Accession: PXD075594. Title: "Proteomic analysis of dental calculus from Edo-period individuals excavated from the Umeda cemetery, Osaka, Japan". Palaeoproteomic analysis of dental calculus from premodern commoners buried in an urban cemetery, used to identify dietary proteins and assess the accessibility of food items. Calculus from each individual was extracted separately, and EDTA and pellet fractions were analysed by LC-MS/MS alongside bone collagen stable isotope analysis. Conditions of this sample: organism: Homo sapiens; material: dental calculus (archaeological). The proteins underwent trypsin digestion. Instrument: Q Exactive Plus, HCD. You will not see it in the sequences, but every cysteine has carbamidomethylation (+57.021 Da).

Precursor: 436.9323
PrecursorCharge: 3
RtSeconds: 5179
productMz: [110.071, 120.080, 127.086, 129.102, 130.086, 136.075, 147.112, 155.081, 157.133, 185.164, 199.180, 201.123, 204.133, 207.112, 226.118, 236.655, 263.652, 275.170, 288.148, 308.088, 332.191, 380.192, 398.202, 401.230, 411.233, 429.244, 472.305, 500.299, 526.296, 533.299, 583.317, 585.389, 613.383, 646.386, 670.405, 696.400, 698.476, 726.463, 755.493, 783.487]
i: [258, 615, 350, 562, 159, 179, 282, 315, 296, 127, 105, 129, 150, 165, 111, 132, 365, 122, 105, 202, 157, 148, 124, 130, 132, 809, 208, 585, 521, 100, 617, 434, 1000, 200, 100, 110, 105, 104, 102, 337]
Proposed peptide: MRLVLLGPPGAGK (0.99)
Formula: C59H105N17O14S
Mass error: +0.2 ppm
Matched intensity: 73%
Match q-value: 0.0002
Observed mass: 1307.775 Da
Order not shown by the fragments: M1-R2
Fragment annotation: b5 (613.383), y5 (429.244), y7 (583.317), b4 (500.299), y1-H2O (129.102), y6 (526.296), a5 (585.389), y6++ (263.652), GP-CO internal (127.086), b7 (783.487), GP internal (155.081), y1 (147.112), a4 (472.305), y1-NH3 (130.086), y4 (332.191), y2 (204.133), PPGAG internal (380.192), b3 (401.230), y3 (275.170), PGA internal (226.118), y8 (696.400), a6 (698.476), b2 (288.148), b6 (726.463), a7 (755.493)